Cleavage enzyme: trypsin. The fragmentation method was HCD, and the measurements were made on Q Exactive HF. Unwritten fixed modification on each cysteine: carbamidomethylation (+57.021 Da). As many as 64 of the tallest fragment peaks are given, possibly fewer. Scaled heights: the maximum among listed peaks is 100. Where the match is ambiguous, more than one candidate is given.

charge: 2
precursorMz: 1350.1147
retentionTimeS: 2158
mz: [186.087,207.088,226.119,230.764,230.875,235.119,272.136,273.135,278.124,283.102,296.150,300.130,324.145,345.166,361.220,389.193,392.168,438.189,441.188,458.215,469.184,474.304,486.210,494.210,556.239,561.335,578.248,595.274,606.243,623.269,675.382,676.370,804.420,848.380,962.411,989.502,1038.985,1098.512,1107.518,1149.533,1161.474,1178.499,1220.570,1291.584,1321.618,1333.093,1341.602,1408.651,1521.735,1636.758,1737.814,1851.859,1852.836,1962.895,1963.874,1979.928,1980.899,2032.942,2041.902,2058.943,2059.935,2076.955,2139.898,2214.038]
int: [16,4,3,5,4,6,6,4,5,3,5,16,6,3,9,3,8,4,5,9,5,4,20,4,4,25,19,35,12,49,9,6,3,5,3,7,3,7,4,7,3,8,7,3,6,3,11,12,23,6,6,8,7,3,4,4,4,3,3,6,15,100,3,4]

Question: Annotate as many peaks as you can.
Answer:
361.22 y3
474.30 y4
561.34 y5
675.38 y6
804.42 y7
989.50 y9
1149.53 y10
1220.57 y11
1321.62 y12
1408.65 y13
1521.74 y14
1636.76 y15
1737.81 y16
1851.86 y17
2076.96 y19
1038.99 y19(2+)
2214.04 y20
1107.52 y20(2+)
186.09 b2
300.13 b3
486.21 b4
623.27 b5
848.38 b7
1178.50 b10
1291.58 b11
1962.90 y18-17
2058.94 y19-18
2059.94 y19-17
1098.51 y20-18(2+)
283.10 b3-17
469.18 b4-17
606.24 b5-17
1161.47 b10-17
272.14 a3
458.22 a4
595.27 a5
1341.60 parent-17(2+)
226.12 internal-PQ
235.12 internal-HP
296.15 internal-WH-28
324.15 internal-WH
438.19 internal-NWH
556.24 internal-PQNTD

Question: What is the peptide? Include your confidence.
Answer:
- NANWHPQNTDLSTACGQENSISVR 99%

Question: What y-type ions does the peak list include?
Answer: y3, y4, y5, y6, y7, y9, y10, y11, y12, y13, y14, y15, y16, y17, y19 and y20.

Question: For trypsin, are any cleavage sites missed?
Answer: None were missed.